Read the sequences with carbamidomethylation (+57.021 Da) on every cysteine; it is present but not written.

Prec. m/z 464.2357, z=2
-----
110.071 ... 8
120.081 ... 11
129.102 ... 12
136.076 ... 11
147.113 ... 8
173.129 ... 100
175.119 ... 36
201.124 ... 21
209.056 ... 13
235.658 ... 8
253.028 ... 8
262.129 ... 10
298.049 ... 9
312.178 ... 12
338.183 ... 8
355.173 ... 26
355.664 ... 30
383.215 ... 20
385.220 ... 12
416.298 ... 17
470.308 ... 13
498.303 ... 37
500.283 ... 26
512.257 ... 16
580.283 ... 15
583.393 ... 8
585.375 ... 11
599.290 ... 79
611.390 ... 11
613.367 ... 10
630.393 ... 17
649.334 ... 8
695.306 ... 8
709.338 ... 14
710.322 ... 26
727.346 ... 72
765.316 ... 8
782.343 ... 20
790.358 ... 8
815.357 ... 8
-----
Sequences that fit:
* SLQSEAHR [0.99]
Calculated mass: 926.4570 Da; Matched intensity: 58%; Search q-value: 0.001; Taxon: Mus musculus; Neutral mass: 926.457 Da; Termini: one end was not made by the enzyme; Order not shown by the fragments: S1-L2
Assignments:
imm. H 110.071
a2 173.129
y1 175.119
b2 201.124
y2 312.178
y6-H2O^2 355.173
y6-NH3^2 355.664
y3 383.215
y4 512.257
y5 599.290
y6-H2O 709.338
y6-NH3 710.322
y6 727.346

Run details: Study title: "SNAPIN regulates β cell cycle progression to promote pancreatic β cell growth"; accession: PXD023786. The sample under study is from Mus musculus. Sample details: strain: Min6; material: pancreatic beta cell line cells; treatment: anti-Flag pull-down; extract: Flag immunoprecipitation eluate. Digestion enzyme: trypsin. Spectra from Orbitrap Fusion Lumos, fragmentation method HCD.